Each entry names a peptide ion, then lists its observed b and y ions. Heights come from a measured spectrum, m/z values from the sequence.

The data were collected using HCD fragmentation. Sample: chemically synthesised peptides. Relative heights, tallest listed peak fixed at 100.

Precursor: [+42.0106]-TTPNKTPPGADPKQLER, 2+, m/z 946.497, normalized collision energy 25
175.119=6 y1+;
304.162=1 y2+;
417.246=3 y3+;
584.304=7 b5+;
604.325=6 y11++;
654.849=4 y12++;
685.352=72 b6+;
718.896=4 y13++;
770.452=100 y6+;
782.404=2 b7+;
824.444=35 y15++;
874.968=7 y16++;
885.479=3 y7+;
1013.537=3 y9+;
1110.590=7 y10+;
1122.543=50 b11+;
1207.643=91 y11+;
1308.691=15 y12+;
1717.875=2 b16+

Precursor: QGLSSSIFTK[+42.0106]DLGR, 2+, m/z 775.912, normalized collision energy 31
175.119=5 y1+;
186.087=22 b2+;
232.140=11 y2+;
299.171=34 b3+;
345.224=29 y3+;
386.203=5 b4+;
439.740=4 y7++;
460.251=16 y4+;
630.357=16 y5+;
731.405=45 y6+;
878.473=100 y7+;
991.557=38 y8+;
1078.589=45 y9+;
1165.621=43 y10+;
1252.653=67 y11+;
1365.737=11 y12+;
1422.759=8 y13+

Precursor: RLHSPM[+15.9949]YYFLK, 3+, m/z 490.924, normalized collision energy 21
147.113=22 y1+;
204.129=9 b3++;
247.645=19 b4++;
260.197=6 y2+;
369.689=20 b6++;
407.251=25 b3+;
440.717=2 y6++;
451.221=9 b7++;
489.244=100 y7++;
494.283=39 b4+;
532.753=52 b8++;
570.329=4 y4+;
606.287=36 b9++;
662.829=11 b10++;
733.392=10 y5+;
880.427=3 y6+;
977.480=10 y7+;
1064.512=4 y8+;
1211.567=3 b9+

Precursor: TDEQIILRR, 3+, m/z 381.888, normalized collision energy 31
175.119=33 y1+;
217.082=21 b2+;
222.656=2 y3++;
279.198=9 y4++;
331.220=2 y2+;
335.740=15 y5++;
399.769=36 y6++;
444.304=5 y3+;
464.290=95 y7++;
521.804=100 y8++;
557.388=9 y4+;
670.472=5 y5+;
798.531=1 y6+